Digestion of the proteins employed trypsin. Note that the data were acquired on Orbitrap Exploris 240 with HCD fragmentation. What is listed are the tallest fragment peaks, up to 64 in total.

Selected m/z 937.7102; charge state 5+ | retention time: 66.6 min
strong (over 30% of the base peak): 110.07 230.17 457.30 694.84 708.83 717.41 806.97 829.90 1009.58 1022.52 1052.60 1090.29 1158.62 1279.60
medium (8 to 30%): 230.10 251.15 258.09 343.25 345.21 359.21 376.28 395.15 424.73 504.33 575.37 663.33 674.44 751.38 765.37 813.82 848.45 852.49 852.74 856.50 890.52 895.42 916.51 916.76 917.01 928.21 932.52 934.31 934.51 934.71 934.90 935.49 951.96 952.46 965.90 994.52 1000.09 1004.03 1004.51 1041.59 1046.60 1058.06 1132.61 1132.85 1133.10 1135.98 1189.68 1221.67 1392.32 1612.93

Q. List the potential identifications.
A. (tmt)-INPYMSSPC(cam)HIEMILTEK(tmt)EQIVPK(tmt)PEEEVAQK(tmt)
Confidence in the match: 0.99

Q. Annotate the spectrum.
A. 110.07 (imm H) | 230.10 (internal-PC(cam)-CO) | 230.17 (cleaved tag) | 251.15 (internal-HI) | 258.09 (internal-PC(cam)) | 343.25 (b(1)) | 376.28 (y(1)) | 395.15 (internal-PC(cam)H) | 457.30 (b(2)) | 504.33 (y(2)) | 575.37 (y(3)) | 674.44 (y(4)) | 708.83 (b(10)++) | 717.41 (b(4)) | 765.37 (b(11)++) | 806.97 (y(10)++) | 813.82 (y(15)+++) | 829.90 (b(12)++) | 848.45 (b(5)) | 856.50 (y(11)++) | 890.52 (y(17)+++) | 895.42 (b(13)++) | 928.21 (y(18)+++) | 932.52 (y(6)) | 934.31 (prec-NH3^5) | 934.51 (prec-NH3^5 isotope) | 934.71 (prec-NH3^5 2nd isotope) | 934.90 (prec-NH3^5 3rd isotope) | 935.49 (b(6)) | 951.96 (b(14)++) | 952.46 (b(14)++ isotope) | 965.90 (y(19)+++) | 994.52 (a(7)) | 1004.51 (b(7)-H2O) | 1009.58 (y(20)+++) | 1022.52 (b(7)) | 1041.59 (y(14)++) | 1052.60 (y(21)+++) | 1090.29 (y(22)+++) | 1135.98 (y(23)+++) | 1158.62 (y(8)) | 1221.67 (y(25)+++) | 1279.60 (b(9)) | 1612.93 (y(10))

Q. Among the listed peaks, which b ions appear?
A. b1, b2, b4, b5, b6, b7, b9, b10, b11, b12, b13 and b14.